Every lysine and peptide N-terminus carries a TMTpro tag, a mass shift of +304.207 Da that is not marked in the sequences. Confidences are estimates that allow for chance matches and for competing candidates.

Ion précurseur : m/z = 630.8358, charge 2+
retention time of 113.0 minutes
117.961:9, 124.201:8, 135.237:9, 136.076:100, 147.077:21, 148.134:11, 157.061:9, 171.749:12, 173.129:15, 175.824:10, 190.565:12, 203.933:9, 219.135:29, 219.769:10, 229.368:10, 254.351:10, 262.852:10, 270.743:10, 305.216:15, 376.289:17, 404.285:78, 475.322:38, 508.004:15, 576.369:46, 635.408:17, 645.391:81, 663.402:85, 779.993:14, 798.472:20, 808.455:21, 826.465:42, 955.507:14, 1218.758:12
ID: VATSYESSL
Reliability: 0.99
Modifications: only the fixed ones
Intensity explained: 74%
Backbone bonds with an ion: 7 of 8
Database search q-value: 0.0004
Measured neutral mass: 1259.657 Da
Stretches of unproven order: S8-L9
Explained peaks: imm. Y = 136.08 | y2 = 219.14 | intact tag = 305.22 | a1 = 376.29 | b1 = 404.29 | b2 = 475.32 | b3 = 576.37 | a4 = 635.41 | b4-H2O = 645.39 | b4 = 663.40 | a5 = 798.47 | b5-H2O = 808.46 | b5 = 826.47 | b6 = 955.51

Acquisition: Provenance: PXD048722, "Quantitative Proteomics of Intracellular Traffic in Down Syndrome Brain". organism=Mus musculus. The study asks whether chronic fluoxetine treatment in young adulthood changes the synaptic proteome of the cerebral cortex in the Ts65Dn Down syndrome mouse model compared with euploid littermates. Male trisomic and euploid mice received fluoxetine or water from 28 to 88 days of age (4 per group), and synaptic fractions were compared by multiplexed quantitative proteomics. Conditions of this sample: strain: Ts65Dn x B6C3F1 offspring; material: cerebral cortex synaptic fraction; extract: Triton-insoluble synaptic fraction. Proteins were digested with trypsin. Instrument used: Orbitrap Fusion.